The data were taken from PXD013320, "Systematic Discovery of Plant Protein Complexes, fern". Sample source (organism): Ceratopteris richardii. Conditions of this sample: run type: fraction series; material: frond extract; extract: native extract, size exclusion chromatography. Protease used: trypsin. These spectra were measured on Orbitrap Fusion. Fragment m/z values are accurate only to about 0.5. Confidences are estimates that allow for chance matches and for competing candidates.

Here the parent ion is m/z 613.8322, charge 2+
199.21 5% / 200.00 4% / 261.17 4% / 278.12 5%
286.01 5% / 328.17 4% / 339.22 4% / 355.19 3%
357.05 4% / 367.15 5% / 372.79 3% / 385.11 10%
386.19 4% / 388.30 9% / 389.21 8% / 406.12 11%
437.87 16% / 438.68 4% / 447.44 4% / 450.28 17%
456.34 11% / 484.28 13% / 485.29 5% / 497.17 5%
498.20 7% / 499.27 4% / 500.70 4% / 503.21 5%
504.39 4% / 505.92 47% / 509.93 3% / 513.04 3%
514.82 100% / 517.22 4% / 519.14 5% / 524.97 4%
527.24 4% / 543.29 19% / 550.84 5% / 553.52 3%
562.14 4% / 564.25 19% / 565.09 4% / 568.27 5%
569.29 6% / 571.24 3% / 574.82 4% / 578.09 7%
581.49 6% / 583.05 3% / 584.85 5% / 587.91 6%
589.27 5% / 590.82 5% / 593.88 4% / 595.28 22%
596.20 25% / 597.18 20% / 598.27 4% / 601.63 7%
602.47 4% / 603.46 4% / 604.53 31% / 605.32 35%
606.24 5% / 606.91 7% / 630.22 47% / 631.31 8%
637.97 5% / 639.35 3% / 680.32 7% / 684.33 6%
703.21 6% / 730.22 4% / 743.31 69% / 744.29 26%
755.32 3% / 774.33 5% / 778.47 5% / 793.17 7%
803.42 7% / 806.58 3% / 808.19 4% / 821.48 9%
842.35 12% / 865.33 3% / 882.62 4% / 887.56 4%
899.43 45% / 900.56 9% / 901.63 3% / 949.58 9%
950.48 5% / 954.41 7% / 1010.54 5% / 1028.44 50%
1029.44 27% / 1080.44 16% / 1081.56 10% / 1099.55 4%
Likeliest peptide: VVEGVLSHQMK
Confidence in the match: 99%
Modifications: none
Mass error: +0.8 ppm
Intensity explained: 61%
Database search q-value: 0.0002
From protein: ERBB-3 BINDING PROTEIN 1 (KP509_06G082300, A0A8T2UPR5)
Protein positions: 181-191
Protein's organism: Ceratopteris richardii
Neutral mass: 1225.650 Da
Peaks accounted for: {"y2+": 278.12, "y3+": 406.12, "y4+": 543.29, "y5+": 630.22, "y6+": 743.31, "y7+": 842.35, "y8+": 899.43, "y8++": 450.28, "y9+": 1028.44, "y9++": 514.82, "y10++": 564.25, "b2+": 199.21, "b3+": 328.17, "b4+": 385.11, "b5+": 484.28, "b7+": 684.33, "b8+": 821.48, "b9+": 949.58, "b10+": 1080.44, "y9-H2O++": 505.92, "b4-H2O+": 367.15, "b8-H2O+": 803.42, "a4+": 357.05, "precursor-H2O++": 604.53, "b4+ 13C": 386.19, "b5+ 13C": 485.29, "y5+ 13C": 631.31, "y6+ 13C": 744.29, "y8+ 13C": 900.56, "b9+ 13C": 950.48, "y9+ 13C": 1029.44, "b10+ 13C": 1081.56}